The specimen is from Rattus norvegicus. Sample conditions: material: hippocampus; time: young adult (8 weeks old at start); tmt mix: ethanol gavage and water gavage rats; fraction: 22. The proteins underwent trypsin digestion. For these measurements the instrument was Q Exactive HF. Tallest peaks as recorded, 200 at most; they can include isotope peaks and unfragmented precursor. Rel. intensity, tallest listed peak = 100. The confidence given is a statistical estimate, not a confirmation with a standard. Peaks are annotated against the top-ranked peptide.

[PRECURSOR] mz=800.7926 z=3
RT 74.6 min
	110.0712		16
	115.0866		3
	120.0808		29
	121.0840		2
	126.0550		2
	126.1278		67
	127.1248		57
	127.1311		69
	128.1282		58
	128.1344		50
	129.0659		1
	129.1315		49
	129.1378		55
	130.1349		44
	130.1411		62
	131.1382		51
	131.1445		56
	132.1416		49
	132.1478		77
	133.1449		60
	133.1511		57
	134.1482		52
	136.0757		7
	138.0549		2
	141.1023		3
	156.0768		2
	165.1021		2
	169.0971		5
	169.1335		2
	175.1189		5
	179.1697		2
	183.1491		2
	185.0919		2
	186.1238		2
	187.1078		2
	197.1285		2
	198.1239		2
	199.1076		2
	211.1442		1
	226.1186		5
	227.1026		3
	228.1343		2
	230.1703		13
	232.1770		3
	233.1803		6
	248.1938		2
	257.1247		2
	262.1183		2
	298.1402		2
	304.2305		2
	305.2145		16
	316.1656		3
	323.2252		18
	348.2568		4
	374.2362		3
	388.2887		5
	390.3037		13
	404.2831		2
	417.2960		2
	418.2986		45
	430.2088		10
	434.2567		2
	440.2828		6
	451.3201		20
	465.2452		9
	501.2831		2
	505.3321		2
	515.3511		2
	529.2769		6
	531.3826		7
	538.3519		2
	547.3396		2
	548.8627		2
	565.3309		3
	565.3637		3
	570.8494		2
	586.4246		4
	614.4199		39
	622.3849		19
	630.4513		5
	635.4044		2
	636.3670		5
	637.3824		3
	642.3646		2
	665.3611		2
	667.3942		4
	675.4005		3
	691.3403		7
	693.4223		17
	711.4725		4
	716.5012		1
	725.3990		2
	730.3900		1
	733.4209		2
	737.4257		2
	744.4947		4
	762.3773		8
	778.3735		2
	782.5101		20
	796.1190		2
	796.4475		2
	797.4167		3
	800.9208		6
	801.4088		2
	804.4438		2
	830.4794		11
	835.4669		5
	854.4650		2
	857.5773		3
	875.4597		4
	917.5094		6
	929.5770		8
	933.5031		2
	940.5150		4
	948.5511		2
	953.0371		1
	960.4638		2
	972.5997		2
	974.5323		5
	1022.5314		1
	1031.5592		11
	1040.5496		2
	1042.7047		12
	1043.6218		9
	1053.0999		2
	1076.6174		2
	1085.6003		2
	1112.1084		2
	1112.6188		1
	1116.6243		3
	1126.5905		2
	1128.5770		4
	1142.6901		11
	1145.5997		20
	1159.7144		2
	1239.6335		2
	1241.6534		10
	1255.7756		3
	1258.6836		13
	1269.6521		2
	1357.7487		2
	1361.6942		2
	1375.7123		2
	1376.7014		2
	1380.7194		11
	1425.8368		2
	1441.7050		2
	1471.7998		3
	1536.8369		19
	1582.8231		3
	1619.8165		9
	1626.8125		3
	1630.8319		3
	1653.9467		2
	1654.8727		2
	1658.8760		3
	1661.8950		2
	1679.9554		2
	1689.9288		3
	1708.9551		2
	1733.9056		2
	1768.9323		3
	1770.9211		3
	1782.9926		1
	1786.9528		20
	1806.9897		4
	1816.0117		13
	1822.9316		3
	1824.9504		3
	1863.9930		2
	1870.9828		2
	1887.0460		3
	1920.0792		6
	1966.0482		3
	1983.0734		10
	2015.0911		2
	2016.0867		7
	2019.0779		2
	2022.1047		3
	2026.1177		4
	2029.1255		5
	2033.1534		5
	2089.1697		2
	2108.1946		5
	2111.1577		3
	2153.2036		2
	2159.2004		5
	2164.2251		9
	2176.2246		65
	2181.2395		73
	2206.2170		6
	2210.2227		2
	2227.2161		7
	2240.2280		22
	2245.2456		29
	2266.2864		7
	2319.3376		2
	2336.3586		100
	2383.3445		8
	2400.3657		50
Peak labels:
mz,ion
451.32,y1 +K[+304.2071]
565.36,y2 +N
622.38,y3 +G
693.42,y4 +A
830.48,y5 +H
917.51,y6 +S
974.53,y7 +G
1031.56,y8 +G
1145.60,y9 +N
1258.68,y10 +I
1357.75,y11 +V
1471.80,y12 +N
1786.95,y15 +PAF
1983.07,y17 +PV
418.30,b1 +[+304.2071]-L
515.35,b2 +P
614.42,b3 +V
711.47,b4 +P
782.51,b5 +A
929.58,b6 +F
1043.62,b7 +N
1142.69,b8 +V
1255.78,b9 +I
1128.58,y9-NH3
1241.65,y10-NH3
1768.93,y15-H2O
1966.05,y17-NH3
390.30,a1
586.42,a3
2400.37,precursor
316.17,int(PAF)
430.21,int(PAFN)
529.28,int(PAFNV)
642.36,int(PAFNVI)
110.07,imm H
120.08,imm F
305.21,whole tag
126.13,tag reporter
127.12,tag reporter
127.13,tag reporter
128.13,tag reporter
128.13,tag reporter
129.13,tag reporter
129.14,tag reporter
130.13,tag reporter
130.14,tag reporter
131.14,tag reporter
131.14,tag reporter
132.14,tag reporter
132.15,tag reporter
133.14,tag reporter
133.15,tag reporter
134.15,tag reporter
121.08,imm F 13C
Suggested sequence: [+304.2071]-LPVPAFNVINGGSHAGNK[+304.2071], firm
Theoretical neutral mass: 2399.3571 Da
Error: -0.5 ppm
Explained intensity: 64%
Precursor neutral mass: 2399.356 Da
Specificity: one end was not made by the enzyme